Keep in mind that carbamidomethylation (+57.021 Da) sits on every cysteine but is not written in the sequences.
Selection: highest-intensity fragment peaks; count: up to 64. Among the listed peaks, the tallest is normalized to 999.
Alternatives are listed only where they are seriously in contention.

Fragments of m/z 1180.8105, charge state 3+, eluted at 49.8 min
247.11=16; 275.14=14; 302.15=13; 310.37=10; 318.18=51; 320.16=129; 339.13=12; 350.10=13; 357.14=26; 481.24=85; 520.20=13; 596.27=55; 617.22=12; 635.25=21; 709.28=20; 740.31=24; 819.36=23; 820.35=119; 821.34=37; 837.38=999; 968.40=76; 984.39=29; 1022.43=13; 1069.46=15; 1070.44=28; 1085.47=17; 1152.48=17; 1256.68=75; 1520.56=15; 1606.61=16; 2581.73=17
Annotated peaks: y3 (318.18), y4 (481.24), y5 (596.27), y7 (740.31), y8 (837.38), y9 (968.40), y10 (1069.46), b3 (320.16), b10 (1152.48), y8-H2O (819.36), y8-NH3 (820.35), b3-H2O (302.15), b6-H2O (635.25), internal PGSD (357.14)
Call: GYVMSDWNAQHTTNGAANSGM[Oxidation]DM[Oxidation]TMPGSDYNGK (confidence 65%); GYVM[Oxidation]SDWNAQHTTNGAANSGM[Oxidation]DMTMPGSDYNGK (confidence 10%); GYVM[Oxidation]SDWNAQHTTNGAANSGMDM[Oxidation]TMPGSDYNGK (confidence 5%)
Taxon: Sordaria macrospora

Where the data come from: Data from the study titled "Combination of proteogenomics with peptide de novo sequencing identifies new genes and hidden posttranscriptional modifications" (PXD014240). Species of origin: Sordaria macrospora. Experimental condition: strain: R19027 (wild type); genotype: wild type; genome: PRJNA391581; material: mycelium; time: 7 days; medium: BMM liquid medium; method: trypsin digestion, pH 8. enzyme=trypsin.